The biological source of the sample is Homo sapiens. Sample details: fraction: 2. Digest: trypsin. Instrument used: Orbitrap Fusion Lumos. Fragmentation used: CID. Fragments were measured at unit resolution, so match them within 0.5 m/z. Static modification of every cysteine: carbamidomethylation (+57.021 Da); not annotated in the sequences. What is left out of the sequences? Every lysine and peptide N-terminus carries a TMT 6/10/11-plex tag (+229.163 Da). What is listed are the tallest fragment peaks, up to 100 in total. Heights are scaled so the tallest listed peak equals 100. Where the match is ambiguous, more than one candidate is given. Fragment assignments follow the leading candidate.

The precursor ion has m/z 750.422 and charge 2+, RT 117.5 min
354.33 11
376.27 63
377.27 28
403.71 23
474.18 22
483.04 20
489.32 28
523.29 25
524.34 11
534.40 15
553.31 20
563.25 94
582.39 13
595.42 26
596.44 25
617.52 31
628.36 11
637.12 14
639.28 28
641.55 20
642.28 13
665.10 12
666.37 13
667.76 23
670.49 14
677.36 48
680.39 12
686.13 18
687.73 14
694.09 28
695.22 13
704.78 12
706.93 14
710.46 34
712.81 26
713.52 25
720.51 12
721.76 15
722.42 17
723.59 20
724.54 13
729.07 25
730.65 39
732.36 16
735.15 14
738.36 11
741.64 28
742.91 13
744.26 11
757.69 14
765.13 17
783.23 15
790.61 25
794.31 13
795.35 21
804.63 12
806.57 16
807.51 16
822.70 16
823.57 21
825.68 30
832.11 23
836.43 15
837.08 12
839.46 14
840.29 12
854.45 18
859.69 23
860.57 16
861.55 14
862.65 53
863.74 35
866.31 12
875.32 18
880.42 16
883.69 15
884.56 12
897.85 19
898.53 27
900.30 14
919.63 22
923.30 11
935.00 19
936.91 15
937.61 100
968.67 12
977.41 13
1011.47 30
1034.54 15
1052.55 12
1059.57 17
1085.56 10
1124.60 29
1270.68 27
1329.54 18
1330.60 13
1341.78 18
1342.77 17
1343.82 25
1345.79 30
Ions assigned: 376.27 y1, 489.32 y2, 563.25 b3, 677.36 y4, 710.46 b4, 741.64 p-H2O^2, 790.61 y5, 880.42 b6, 937.61 y6, 1011.47 b7, 1034.54 y7-H2O, 1052.55 y7, 1124.60 b8
Possible sequences:
1. SMDFIGMIK, probability 0.99
Modified residues: only the fixed ones
Calculated mass: 1498.8293 Da
Intensity explained: 25%
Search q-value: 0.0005
Source protein: VPS35 endosomal protein-sorting factor-like (VPS35L, Q7Z3J2)
Protein positions: 444-452
Precursor neutral mass: 1498.829 Da
Order taken from the database: S1-M2